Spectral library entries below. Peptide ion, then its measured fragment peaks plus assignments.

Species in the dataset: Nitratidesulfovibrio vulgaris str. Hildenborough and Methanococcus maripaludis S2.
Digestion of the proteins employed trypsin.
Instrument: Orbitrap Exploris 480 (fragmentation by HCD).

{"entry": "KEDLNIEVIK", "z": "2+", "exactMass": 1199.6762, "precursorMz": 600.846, "masses": [101.108,102.055,129.102,130.086,147.113,175.119,199.181,202.083,213.124,227.176,228.135,240.135,242.188,258.146,260.197,274.188,288.203,343.162,356.146,359.267,373.172,421.716,428.250,456.245,486.258,488.307,583.260,585.289,587.329,591.843,592.334,595.285,596.288,618.359,684.359,685.383,689.396,695.364,696.358,713.383,714.358,715.437,766.399,814.399,822.915,825.399,828.533,829.523,842.430,843.419,872.462,895.498,910.520,911.514,912.517,924.467,929.970,931.531,938.435,939.451,941.496,943.547,1054.581,1072.590], "heights": [10,8,100,21,52,11,17,13,6,7,6,15,5,6,39,7,37,6,5,14,12,9,6,11,5,18,13,9,5,14,55,9,12,8,8,5,8,7,17,19,7,18,6,11,12,14,17,5,45,10,5,6,6,20,45,14,8,5,9,9,64,63,23,71], "label": ["a1","E immonium","y1-H2O","y1-NH3","y1","","","","","","internal-LN","b2-H2O","y2-H2O","b2","y2","","","internal-DLN","b3-NH3","y3","b3","b7++","","internal-DLNI","b4","y4","","","","precursor-H2O++","precursor-NH3++","","","","","","","","b6-NH3","b6","","y6","","","","b7-NH3","","","b7","","","","","","","b8-NH3","","","","","b8","y8","b9","y9"]}
Reliability: near certain, 99%

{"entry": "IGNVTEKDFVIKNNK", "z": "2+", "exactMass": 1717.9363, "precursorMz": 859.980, "masses": [129.103,147.114,175.120,261.158,285.157,354.182,356.229,358.177,375.198,384.227,386.205,467.262,485.278,486.272,503.290,531.316,596.308,597.296,603.371,614.312,616.380,668.376,713.434,714.390,715.449,717.908,729.907,730.445,731.452,742.421,774.930,780.425,786.939,787.419,794.934,795.937,803.438,815.450,819.417,828.417,833.439,841.499,841.945,842.498,842.956,850.977,851.468,857.450,862.531,960.533,977.549,1004.516,1103.569,1104.604,1105.637,1189.649,1200.560,1216.668,1234.708,1235.682,1317.747,1335.732,1344.776,1458.799], "heights": [50,17,8,16,49,9,35,16,55,12,8,11,11,12,41,10,13,10,8,40,28,16,8,8,9,11,15,14,79,12,14,55,23,11,11,16,33,11,13,17,9,18,8,36,10,59,100,21,23,8,33,16,46,9,29,10,8,39,28,9,8,48,18,9], "label": ["y1-H2O","y1","","y2","b3","","a4","y3-NH3","y3","b4","","b5-H2O","b5","y4-NH3","y4","","b6-H2O","b6-NH3","","b6","y5","y11++","","","y6","y12++","b13++","","","b7","y13++","","b14++","","y14-NH3++","","y14++","","","","","","","","","precursor-H2O++","precursor-NH3++","b8","y7","y8-NH3","y8","b9","b10","","y9","","","b11","y10","","y11-H2O","y11","b12","b13"]}
Reliability: near certain, 99%

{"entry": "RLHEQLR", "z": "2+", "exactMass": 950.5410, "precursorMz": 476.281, "masses": [104.054,110.072,112.087,113.071,115.087,129.103,130.087,147.114,157.109,158.094,160.080,175.120,175.137,205.101,225.173,233.097,260.199,270.193,271.178,274.188,274.658,318.688,324.669,332.682,341.688,360.682,389.224,402.200,407.252,411.199,411.707,416.262,438.245,444.215,445.212,446.759,454.685,458.262,459.252,459.760,463.196,467.769,468.201,519.266,536.288,537.300,545.309,548.306,549.319,647.322,664.352,682.362,720.355,724.233,746.373,749.439,750.453,777.438,794.471,795.454,817.411,821.405,852.324,892.504], "heights": [9,15,9,5,6,22,3,5,10,8,8,49,4,4,9,3,3,6,6,4,5,4,4,16,9,5,7,6,6,14,6,12,6,5,3,11,3,7,10,3,4,100,5,3,14,5,11,8,3,4,14,20,18,10,4,17,7,11,6,21,5,17,8,10], "label": ["","H immonium","R-NH3 immonium","","","","","","y1-H2O","y1-NH3","","y1","","","","","","b2","y2-NH3","","","","","b5++","y5++","","b6++","","b3","","","y3","","","","","","","","","","precursor-NH3++","","b4-NH3","b4","","y4","","","b5-NH3","b5","y5","","","","a6","","b6","","y6","","","",""]}
Reliability: near certain, 99%

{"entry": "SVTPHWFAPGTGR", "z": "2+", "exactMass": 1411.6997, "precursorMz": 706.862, "masses": [110.072,129.103,159.113,166.062,175.120,183.150,187.109,207.125,226.120,235.120,288.158,311.154,324.147,336.168,395.205,415.695,421.200,451.232,465.228,470.239,487.265,494.274,514.759,519.751,522.264,554.278,558.302,563.285,604.276,604.803,605.297,610.346,613.810,621.302,639.305,643.338,680.352,684.848,685.340,689.850,697.855,698.360,716.338,734.388,735.383,830.383,831.439,839.435,855.410,891.452,921.481,926.456,929.452,937.480,937.968,945.484,956.451,1028.510,1043.494,1044.510,1073.506,1125.564,1148.612,1226.616], "heights": [12,15,19,10,12,8,27,11,13,48,9,6,8,4,8,5,7,5,4,5,39,7,60,12,19,8,29,86,4,7,4,7,18,68,7,4,10,6,5,4,14,24,4,5,6,8,54,4,6,100,9,8,11,8,8,18,6,23,8,6,7,46,14,7], "label": ["H immonium","","a2","","y1","","b2","internal-PH-CO","internal-APG","internal-PH","b3","","internal-HW","internal-TPH","","","internal-PHW","","","y5-NH3","y5","a5","y9++","","b5","y10-H2O++","y6","y10++","","y11-H2O++","y11-NH3++","","y11++","","internal-PHWFA","","","","","","precursor-H2O++","precursor-H2O++ M+1","","","","","","","b7","y8","","b8","","","","","","y9","","","","y10","","y11"]}
Reliability: near certain, 99%